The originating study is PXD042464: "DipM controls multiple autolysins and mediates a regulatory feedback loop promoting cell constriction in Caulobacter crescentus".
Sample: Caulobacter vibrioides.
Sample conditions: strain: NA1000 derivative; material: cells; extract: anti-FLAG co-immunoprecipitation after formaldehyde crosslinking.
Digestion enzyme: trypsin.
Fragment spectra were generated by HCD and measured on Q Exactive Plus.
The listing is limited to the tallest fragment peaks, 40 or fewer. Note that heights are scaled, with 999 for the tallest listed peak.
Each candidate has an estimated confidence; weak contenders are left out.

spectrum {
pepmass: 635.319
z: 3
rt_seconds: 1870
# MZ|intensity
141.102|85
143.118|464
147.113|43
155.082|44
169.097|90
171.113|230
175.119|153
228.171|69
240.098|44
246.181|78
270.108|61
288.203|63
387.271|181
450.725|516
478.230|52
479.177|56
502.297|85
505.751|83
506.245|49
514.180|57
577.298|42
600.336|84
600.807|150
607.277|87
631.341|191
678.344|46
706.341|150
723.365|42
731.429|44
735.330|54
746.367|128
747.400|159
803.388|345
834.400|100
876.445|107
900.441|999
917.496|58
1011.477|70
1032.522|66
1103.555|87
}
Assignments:
- y1, 175.119
- y2, 288.203
- y3, 387.271
- y4, 502.297
- y5, 631.341
- y6, 746.367
- y7, 803.388
- y8, 900.441
- y8++, 450.725
- b2, 171.113
- b6, 600.336
- b7, 747.400
- b8, 876.445
- y9-NH3, 1011.477
- y9-H2O++, 505.751
- y9-NH3++, 506.245
- a2, 143.118
- int PG, 155.082
- int VK, 228.171
- int PGD, 270.108
- int KSDF, 478.230
- int SDFE, 479.177
- int PGDED, 514.180
Possible sequences:
1. AVVKSDFEQPGDEDVLR | 99%
Modifications: none
Molecular formula: C82H130N22O30
Calculated mass: 1902.9323 Da
Matched intensity: 77%
Bonds covered: 12 of 16
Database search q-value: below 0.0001
From protein: DUF1476 domain-containing protein (CCNA_02575, A0A0H3CAW0)
Order not shown by the fragments: A1-V2, V3-D6